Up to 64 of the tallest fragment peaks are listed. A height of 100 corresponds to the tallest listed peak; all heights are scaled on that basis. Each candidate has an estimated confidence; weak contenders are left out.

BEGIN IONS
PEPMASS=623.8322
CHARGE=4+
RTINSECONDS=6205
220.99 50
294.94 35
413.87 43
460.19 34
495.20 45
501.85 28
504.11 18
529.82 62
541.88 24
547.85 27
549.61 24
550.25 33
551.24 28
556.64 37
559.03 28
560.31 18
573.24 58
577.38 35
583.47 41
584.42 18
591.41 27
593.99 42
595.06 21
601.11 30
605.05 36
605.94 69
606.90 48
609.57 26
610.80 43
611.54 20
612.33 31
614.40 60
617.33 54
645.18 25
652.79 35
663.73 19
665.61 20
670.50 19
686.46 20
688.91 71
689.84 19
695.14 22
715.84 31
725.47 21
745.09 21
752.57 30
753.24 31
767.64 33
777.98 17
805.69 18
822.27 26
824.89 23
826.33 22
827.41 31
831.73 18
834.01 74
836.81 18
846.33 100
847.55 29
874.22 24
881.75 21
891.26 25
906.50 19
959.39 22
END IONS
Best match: LDQAGEVLYQAC(cam)NAITTAILTVK (good)
Mods: carbamidomethylation on C12
Formula: C109H182N28O36S
Calculated mass: 2491.2992 Da
Error: +0.2 ppm
Bond coverage: 8 of 22
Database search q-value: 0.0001
Observed mass: 2491.300 Da
Order not shown by the fragments: L1-L8, Q10-A11, C12-A14, T17-A18, L20-K23
Interpreted peaks: y4 at 460.19, y5 at 573.24, y12^2 at 652.79, b7-H2O at 695.14, y14^2 at 752.57, b14^2 at 767.64, b8 at 826.33, y15^2 at 834.01, y8 at 846.33, b16^2 at 874.22, y9 at 959.39

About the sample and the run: Protein digestion was performed with trypsin. The data were collected using CID fragmentation. Fragments were measured at unit resolution, so match them within 0.5 m/z.